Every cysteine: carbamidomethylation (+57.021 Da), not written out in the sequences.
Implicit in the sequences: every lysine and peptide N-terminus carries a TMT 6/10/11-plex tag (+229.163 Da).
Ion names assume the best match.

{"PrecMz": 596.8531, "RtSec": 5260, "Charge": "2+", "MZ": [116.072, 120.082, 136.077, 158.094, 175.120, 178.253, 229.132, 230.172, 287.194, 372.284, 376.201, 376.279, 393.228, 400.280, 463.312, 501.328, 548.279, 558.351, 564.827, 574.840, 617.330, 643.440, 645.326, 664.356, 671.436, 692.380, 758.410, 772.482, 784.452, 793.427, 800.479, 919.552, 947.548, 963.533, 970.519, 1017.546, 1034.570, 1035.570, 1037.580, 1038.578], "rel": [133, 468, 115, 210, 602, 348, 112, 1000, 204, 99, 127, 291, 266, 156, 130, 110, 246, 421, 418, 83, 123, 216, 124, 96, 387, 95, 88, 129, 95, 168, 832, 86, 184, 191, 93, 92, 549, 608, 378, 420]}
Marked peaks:
175.120,y1
393.228,y3
692.380,y6
793.427,y7
287.194,b1
400.280,b2
501.328,b3
558.351,b4
671.436,b5
800.479,b6
947.548,b7
158.094,y1-17
229.132,y2-17
376.201,y3-17
372.284,a2
643.440,a5
772.482,a6
919.552,a7
120.082,immonium F
230.172,intact tag
Peptide candidates:
  GLTGLEFAR (secure)
Modifications: only the fixed ones
Precursor mass error: +8.5 ppm
Share of listed intensity explained: 56%
Bond coverage: 8 of 8
Source protein: UDP-N-acetylenolpyruvoylglucosamine reductase (murB, B8FT55)
Protein's organism: Desulfitobacterium hafniense
Residues the ladder does not order: none

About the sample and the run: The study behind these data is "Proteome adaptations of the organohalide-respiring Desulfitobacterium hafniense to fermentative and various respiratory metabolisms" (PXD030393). This one is from Desulfitobacterium hafniense DCB-2. Conditions of this sample: strain: DCB-2; material: cells; extract: OFF-Gel peptide fraction; fraction: 06. Protease for the digest: trypsin. Fragment spectra were generated by HCD and measured on Orbitrap Fusion Lumos.